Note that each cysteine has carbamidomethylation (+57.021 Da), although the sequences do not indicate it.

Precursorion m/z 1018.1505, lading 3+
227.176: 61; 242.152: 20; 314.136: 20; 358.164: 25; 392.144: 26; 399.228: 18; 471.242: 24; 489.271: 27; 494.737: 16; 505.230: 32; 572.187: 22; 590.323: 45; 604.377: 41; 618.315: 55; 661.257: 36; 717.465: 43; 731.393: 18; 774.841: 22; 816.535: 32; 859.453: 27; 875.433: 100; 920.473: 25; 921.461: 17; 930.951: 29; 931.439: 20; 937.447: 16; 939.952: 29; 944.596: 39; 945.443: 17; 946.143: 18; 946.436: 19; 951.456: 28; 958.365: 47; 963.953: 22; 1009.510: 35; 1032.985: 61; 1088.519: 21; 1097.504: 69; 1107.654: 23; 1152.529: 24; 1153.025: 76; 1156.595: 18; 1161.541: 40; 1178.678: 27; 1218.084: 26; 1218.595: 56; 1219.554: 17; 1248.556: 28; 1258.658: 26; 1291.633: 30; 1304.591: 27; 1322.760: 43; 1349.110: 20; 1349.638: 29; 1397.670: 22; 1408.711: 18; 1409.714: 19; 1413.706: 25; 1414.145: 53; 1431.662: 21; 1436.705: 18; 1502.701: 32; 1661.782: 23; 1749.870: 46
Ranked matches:
1) LLEDFLQEGEEPDEDDAYQVLSTLKR	90%
Monoisotopic mass: 3051.4561 Da; Mass error: -8.6 ppm; Backbone bonds with an ion: 15 of 25; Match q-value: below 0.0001; Precursor neutral mass: 3051.430 Da
Peak assignments:
  227.176 b2
  242.152 internal-LQ
  392.144 internal-EDF
  471.242 b4
  505.230 internal-LEDF
  572.187 internal-PDEDD
  604.377 y5
  618.315 b5
  717.465 y6
  731.393 b6
  816.535 y7
  859.453 b7
  875.433 y15++
  930.951 y16-H2O++
  931.439 y16-NH3++
  939.952 y16++
  944.596 y8
  1032.985 y18++
  1088.519 y19-H2O++
  1097.504 y19++
  1107.654 y9
  1152.529 y20-H2O++
  1153.025 y20-NH3++
  1161.541 y20++
  1178.678 y10
  1218.084 y21++
  1218.595 y21++ iso1
  1291.633 y22++
  1349.110 y23++
  1749.870 y15

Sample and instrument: The sample originates from Cricetulus griseus. Experimental condition: strain: CHO-K1 (monoclonal antibody producing); material: cells; medium: SFM-II; treatment: 37 °C (no shift). The protease used was trypsin. Setup: Orbitrap Eclipse, HCD.